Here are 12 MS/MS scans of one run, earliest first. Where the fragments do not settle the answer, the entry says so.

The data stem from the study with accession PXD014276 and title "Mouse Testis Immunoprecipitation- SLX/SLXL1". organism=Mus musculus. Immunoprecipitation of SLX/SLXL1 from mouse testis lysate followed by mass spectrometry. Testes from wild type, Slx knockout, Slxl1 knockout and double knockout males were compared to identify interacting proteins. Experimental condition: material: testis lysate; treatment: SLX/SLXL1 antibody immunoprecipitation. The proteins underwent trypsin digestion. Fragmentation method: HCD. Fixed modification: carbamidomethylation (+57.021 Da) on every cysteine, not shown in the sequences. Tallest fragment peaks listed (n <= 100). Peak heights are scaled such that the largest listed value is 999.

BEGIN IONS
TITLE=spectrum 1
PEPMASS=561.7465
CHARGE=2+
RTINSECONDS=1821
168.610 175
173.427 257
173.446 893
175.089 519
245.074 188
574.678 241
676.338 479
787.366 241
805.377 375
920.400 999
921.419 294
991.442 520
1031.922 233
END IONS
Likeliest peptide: MADENSNVSR, 0.90
Calculated mass: 1121.4771 Da | Bonds covered: 4 of 9 | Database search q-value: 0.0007 | Precursor neutral mass: 1121.478 Da | Residues whose order the peaks leave open: N5-R10
Interpreted peaks: [(920.400, "y8"), (991.442, "y9"), (175.089, "a2"), (676.338, "y6"), (805.377, "y7"), (787.366, "y7-H2O")]

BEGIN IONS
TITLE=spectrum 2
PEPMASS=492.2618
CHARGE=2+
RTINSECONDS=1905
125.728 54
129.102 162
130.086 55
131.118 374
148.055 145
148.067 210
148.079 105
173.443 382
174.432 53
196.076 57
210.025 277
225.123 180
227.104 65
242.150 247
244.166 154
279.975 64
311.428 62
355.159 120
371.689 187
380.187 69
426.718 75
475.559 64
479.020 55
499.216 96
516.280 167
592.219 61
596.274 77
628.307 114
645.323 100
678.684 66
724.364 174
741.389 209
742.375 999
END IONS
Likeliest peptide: LQPEQGSPK, 0.99
Calculated mass: 982.5084 Da | Bonds covered: 4 of 8 | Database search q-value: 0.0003 | Precursor neutral mass: 982.509 Da | Residues whose order the peaks leave open: L1-Q2, Q5-S7, P8-K9
Interpreted peaks: [(742.375, "y7"), (242.150, "b2"), (371.689, "y7++"), (225.123, "b2-NH3"), (724.364, "y7-H2O"), (516.280, "y5"), (129.102, "y1-H2O"), (244.166, "y2"), (355.159, "internal QPE"), (645.323, "y6"), (499.216, "internal PEQGS"), (426.718, "y8-H2O++"), (227.104, "internal PE"), (130.086, "y1-NH3")]

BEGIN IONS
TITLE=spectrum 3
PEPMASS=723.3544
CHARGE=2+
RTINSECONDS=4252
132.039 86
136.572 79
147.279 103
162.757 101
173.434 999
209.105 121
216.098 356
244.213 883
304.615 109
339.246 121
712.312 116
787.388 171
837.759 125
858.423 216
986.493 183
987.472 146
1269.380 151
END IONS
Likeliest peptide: SQMLQAACNVAPR, 0.90
Calculated mass: 1444.6915 Da | Bonds covered: 4 of 12 | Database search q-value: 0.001 | Precursor neutral mass: 1444.694 Da | Residues whose order the peaks leave open: S1-Q2, M3-L4, A7-R13
Interpreted peaks: [(216.098, "b2"), (858.423, "y8"), (986.493, "y9"), (787.388, "y7")]

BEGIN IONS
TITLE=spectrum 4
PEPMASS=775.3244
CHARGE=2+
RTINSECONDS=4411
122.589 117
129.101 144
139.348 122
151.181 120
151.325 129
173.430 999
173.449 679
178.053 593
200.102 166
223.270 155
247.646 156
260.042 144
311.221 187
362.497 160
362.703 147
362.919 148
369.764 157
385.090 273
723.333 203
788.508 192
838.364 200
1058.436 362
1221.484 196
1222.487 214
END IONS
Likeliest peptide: AQEYGYDQSMMAR, 0.90
Calculated mass: 1548.6337 Da | Bonds covered: 5 of 12 | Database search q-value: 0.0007 | Precursor neutral mass: 1548.634 Da | Residues whose order the peaks leave open: A1-Q2, G5-Y6, Q8-R13
Interpreted peaks: [(1058.436, "y9"), (1222.487, "y10 13C"), (723.333, "y6"), (838.364, "y7"), (1221.484, "y10"), (200.102, "b2")]

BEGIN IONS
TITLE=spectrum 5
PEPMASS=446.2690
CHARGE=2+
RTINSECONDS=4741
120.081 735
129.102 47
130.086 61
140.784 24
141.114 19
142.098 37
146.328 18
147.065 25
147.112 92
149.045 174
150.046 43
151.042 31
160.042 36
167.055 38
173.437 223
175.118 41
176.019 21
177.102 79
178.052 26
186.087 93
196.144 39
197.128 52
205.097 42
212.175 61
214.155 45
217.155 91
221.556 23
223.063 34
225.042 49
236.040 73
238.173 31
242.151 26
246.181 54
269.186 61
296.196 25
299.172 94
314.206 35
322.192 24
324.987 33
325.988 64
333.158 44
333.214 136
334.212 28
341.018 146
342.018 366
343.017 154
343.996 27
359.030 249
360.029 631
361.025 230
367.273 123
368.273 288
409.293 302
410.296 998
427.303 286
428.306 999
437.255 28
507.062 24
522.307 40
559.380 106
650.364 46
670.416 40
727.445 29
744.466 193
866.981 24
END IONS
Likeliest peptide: FGQILSVK, 0.99
Calculated mass: 890.5226 Da | Bonds covered: 6 of 7 | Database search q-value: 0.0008 | Precursor neutral mass: 890.523 Da | Residues whose order the peaks leave open: none
Interpreted peaks: [(120.081, "imm. F"), (744.466, "y7"), (333.214, "y3"), (559.380, "y5"), (147.112, "y1"), (177.102, "a2"), (130.086, "y1-NH3"), (246.181, "y2"), (129.102, "y1-H2O"), (333.158, "b3"), (205.097, "b2"), (670.416, "y6-NH3"), (727.445, "y7-NH3"), (437.255, "precursor-H2O++")]

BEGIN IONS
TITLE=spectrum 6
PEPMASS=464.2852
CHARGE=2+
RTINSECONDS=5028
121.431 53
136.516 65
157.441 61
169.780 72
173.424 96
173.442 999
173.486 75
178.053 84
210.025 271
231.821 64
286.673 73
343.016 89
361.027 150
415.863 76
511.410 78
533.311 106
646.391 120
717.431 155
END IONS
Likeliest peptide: IPALASLSR, 0.90
Calculated mass: 926.5549 Da | Bonds covered: 3 of 8 | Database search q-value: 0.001 | Precursor neutral mass: 926.556 Da | Residues whose order the peaks leave open: I1-P2, A5-R9
Interpreted peaks: [(717.431, "y7"), (646.391, "y6"), (533.311, "y5")]

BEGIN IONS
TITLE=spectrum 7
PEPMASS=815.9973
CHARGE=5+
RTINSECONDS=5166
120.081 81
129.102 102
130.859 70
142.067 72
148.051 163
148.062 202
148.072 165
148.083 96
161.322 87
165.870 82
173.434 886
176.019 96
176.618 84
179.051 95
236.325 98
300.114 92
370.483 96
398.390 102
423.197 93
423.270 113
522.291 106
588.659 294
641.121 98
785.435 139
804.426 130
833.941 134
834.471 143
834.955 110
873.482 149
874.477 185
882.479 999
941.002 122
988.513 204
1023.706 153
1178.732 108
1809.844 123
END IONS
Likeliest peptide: GAQGEGNSVSLDFQNSYMSKPDPPPSQSKPATFRPPTR, 0.60 or anything else, 0.40
Precursor neutral mass: 4074.950 Da
Interpreted peaks: [(882.479, "y16++"), (588.659, "y16+++"), (988.513, "y18++"), (874.477, "y7"), (873.482, "y16-H2O++"), (785.435, "y14++"), (833.941, "y15++"), (120.081, "imm. F")]

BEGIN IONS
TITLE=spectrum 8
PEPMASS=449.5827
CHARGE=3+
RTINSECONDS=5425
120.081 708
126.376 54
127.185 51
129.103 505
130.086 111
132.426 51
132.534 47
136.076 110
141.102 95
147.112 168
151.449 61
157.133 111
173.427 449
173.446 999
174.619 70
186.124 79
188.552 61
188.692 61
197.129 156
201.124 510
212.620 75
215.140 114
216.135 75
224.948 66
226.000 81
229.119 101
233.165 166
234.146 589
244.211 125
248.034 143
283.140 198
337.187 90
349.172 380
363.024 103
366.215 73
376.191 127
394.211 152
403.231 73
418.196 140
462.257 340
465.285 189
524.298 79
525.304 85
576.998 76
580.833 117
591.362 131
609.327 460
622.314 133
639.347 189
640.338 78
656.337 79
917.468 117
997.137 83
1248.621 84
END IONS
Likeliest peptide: DLKPANVFLDSK, 0.99
Calculated mass: 1345.7242 Da | Bonds covered: 8 of 11 | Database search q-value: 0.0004 | Precursor neutral mass: 1345.726 Da | Residues whose order the peaks leave open: D1-L2, K3-A5
Interpreted peaks: [(120.081, "imm. F"), (234.146, "y2"), (201.124, "a2"), (129.103, "y1-H2O"), (609.327, "y5"), (349.172, "y3"), (462.257, "y4"), (283.140, "internal PAN"), (639.347, "b6"), (147.112, "y1"), (130.086, "y1-NH3"), (229.119, "b2"), (525.304, "b5"), (216.135, "y2-H2O")]

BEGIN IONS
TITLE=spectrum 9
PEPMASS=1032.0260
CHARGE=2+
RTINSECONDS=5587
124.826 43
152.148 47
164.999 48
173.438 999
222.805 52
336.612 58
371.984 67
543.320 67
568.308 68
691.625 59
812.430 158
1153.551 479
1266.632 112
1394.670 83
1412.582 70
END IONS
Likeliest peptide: TQPLTQQIPEDGPDSLPAR, 0.90
Calculated mass: 2062.0331 Da | Bonds covered: 5 of 18 | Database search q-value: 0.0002 | Precursor neutral mass: 2062.037 Da | Residues whose order the peaks leave open: T1-Q6, P9-D11, G12-D14, S15-R19
Interpreted peaks: [(1153.551, "y11"), (812.430, "y8"), (1266.632, "y12"), (1394.670, "y13"), (568.308, "internal PLTQQ"), (543.320, "y5")]

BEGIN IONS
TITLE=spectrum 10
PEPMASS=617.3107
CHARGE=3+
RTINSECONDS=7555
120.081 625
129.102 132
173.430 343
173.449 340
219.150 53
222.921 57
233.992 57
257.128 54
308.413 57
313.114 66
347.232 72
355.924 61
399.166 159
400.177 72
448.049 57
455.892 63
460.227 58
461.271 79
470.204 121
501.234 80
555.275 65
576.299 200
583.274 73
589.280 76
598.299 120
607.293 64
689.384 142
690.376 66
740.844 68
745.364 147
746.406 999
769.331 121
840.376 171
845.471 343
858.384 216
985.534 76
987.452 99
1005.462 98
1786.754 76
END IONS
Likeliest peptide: EMKPWDAFVGLDNTVK, 0.90
Calculated mass: 1848.9080 Da | Bonds covered: 7 of 15 | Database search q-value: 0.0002 | Precursor neutral mass: 1848.910 Da | Residues whose order the peaks leave open: E1-A7, T14-K16
Interpreted peaks: [(746.406, "y7"), (120.081, "imm. F"), (845.471, "y8"), (858.384, "b7"), (576.299, "y5"), (840.376, "b7-H2O"), (399.166, "internal PWD"), (689.384, "y6"), (129.102, "y1-H2O"), (769.331, "b6-H2O"), (470.204, "internal PWDA"), (987.452, "b8-H2O"), (1005.462, "b8"), (461.271, "y4"), (347.232, "y3")]

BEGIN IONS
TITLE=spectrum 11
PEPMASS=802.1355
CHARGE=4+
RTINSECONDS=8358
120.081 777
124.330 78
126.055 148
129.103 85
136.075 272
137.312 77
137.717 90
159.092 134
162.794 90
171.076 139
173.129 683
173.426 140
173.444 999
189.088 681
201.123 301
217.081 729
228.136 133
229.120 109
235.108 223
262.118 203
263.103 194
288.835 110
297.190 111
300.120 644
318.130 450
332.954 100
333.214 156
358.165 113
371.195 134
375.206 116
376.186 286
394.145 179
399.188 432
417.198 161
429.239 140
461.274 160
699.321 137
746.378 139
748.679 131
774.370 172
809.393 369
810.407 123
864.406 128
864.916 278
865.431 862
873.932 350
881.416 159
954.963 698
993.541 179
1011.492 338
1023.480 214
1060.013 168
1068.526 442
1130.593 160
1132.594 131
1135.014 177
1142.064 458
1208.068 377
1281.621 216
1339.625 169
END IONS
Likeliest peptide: SETVLDFMFNLYQQTEEHKFQEQVSK, 0.99
Calculated mass: 3204.5074 Da | Bonds covered: 13 of 25 | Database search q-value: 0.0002 | Precursor neutral mass: 3204.513 Da | Residues whose order the peaks leave open: S1-E2, L5-M8, Y12-Q13, Q14-E17, F20-E22, V24-K26
Interpreted peaks: [(865.431, "y7"), (120.081, "imm. F"), (217.081, "b2"), (954.963, "y15++"), (173.129, "internal TV-CO"), (189.088, "a2"), (300.120, "b3-H2O"), (1142.064, "y18++"), (318.130, "b3"), (1068.526, "y17++"), (399.188, "b4-H2O"), (809.393, "y13++"), (1011.492, "y16++"), (201.123, "internal TV"), (376.186, "internal LDF"), (864.916, "y14-NH3++"), (136.075, "imm. Y"), (235.108, "internal DF-CO"), (262.118, "internal FN"), (263.103, "internal DF"), (394.145, "internal DFM"), (993.541, "y8"), (774.370, "b7-H2O"), (1060.013, "y17-NH3++"), (417.198, "b4"), (461.274, "y4"), (1130.593, "y9"), (333.214, "y3"), (228.136, "internal NL"), (864.406, "y14-H2O++"), (375.206, "internal FNL"), (229.120, "internal LD"), (129.103, "y1-H2O")]

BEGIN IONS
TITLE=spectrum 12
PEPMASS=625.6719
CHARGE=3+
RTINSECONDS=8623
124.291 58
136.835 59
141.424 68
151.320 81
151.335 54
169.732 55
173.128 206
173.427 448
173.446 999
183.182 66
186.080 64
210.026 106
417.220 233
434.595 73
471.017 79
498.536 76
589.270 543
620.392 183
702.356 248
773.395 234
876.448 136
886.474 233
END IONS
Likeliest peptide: SLSFLEQAIIALGDQNR, 0.90
Calculated mass: 1873.9898 Da | Bonds covered: 6 of 16 | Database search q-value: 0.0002 | Precursor neutral mass: 1873.994 Da | Residues whose order the peaks leave open: S1-A8, G13-D14, Q15-R17
Interpreted peaks: [(589.270, "y5"), (702.356, "y6"), (773.395, "y7"), (886.474, "y8"), (417.220, "y3"), (173.128, "a2"), (876.448, "b8")]